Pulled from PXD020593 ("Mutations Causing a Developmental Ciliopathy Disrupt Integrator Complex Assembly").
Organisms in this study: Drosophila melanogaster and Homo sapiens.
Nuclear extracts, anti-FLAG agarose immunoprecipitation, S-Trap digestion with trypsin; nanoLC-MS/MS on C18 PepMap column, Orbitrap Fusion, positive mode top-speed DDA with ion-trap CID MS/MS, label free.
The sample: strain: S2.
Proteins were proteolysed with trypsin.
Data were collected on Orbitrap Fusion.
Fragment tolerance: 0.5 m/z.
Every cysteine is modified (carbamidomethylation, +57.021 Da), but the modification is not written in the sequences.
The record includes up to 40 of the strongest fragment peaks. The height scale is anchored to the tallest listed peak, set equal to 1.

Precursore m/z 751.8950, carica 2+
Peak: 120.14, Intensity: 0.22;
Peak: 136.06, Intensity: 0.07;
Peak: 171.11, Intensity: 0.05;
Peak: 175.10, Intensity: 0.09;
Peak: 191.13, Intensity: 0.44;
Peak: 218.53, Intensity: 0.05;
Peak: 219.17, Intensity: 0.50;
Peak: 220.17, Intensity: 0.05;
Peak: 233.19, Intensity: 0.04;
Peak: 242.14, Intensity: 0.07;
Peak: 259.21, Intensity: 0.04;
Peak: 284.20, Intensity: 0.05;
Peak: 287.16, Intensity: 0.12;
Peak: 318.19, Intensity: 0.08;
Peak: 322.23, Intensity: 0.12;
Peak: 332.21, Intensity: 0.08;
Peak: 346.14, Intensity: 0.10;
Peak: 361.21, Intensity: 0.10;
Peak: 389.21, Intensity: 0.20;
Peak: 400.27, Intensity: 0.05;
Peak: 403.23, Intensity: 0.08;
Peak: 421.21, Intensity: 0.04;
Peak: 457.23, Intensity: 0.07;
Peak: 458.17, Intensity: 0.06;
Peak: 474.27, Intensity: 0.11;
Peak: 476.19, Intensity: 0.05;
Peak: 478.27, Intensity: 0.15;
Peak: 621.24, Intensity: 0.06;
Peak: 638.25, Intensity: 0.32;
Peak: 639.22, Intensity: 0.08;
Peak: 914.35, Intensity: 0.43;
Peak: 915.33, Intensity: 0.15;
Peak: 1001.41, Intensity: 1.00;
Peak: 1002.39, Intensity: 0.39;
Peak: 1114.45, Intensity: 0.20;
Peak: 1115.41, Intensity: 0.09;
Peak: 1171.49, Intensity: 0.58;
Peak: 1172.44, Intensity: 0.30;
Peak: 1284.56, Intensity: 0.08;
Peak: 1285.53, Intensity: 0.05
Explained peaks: y1 175.10, y2 322.23, y3 421.21, y4 478.27, y5 638.25, y7 914.35, y8 1001.41, y9 1114.45, y10 1171.49, y11 1284.56, b2 219.17, b3 332.21, b4 389.21, y3-H2O 403.23, y5-NH3 621.24, a2 191.13, a4 361.21, a5 474.27, Imm-F 120.14, Imm-Y 136.06, y5 iso1 639.22, y7 iso1 915.33, y8 iso1 1002.39, y9 iso1 1115.41, y10 iso1 1172.44, y11 iso1 1285.53
Leading candidate: AFLGLSYLCGVFR
Chance of being right: 0.99
Mods: only the fixed ones
Mass error: +0.2 ppm
Intensity explained: 87%
Backbone bonds with an ion: 10 of 12
Precursor neutral mass: 1501.775 Da